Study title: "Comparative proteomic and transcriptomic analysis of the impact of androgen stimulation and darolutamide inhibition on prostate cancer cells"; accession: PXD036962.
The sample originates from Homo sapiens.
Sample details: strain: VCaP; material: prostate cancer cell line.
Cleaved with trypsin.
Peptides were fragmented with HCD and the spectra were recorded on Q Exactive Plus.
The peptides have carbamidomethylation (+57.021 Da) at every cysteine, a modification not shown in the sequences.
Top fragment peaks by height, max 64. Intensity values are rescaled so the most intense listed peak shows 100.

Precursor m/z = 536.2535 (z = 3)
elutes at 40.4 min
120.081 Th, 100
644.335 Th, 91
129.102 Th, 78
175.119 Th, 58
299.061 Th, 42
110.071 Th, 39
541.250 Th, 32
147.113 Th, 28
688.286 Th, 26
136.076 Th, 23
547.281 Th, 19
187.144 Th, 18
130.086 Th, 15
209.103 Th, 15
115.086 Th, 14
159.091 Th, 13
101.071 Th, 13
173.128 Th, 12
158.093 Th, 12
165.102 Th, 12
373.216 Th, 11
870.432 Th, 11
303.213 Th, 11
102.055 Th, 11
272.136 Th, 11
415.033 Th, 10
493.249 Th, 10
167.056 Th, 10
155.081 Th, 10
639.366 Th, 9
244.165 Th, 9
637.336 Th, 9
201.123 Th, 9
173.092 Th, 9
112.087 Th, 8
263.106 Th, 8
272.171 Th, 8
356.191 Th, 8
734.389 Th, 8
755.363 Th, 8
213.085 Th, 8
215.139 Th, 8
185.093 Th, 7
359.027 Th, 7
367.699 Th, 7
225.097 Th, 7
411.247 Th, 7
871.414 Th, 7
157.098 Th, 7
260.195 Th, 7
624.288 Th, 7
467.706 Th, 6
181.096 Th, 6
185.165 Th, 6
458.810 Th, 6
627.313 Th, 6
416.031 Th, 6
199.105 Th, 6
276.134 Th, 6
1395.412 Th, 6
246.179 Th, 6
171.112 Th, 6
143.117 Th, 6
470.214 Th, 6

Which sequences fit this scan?
AHFNAM(ox)FQPSSPTR (0.99)

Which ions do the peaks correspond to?
immonium Q = 101.07; immonium H = 110.07; immonium R-NH3 = 112.09; immonium F = 120.08; internal-PS-CO = 157.10; y1-NH3 = 158.09; y1 = 175.12; internal-PS = 185.09; b2 = 209.10; internal-FQ = 276.13; y3-NH3 = 356.19; y3 = 373.22; b4 = 470.21; b5 = 541.25; y5 = 547.28; b6-CH4SO = 624.29; y6-NH3 = 627.31; y6 = 644.34; b6 = 688.29; y7-NH3 = 755.36

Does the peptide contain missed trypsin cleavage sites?
No site was missed.

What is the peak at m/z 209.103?
You are looking at b2 at m/z 209.103, which corresponds to the first 2 residues (AH), charge 1+.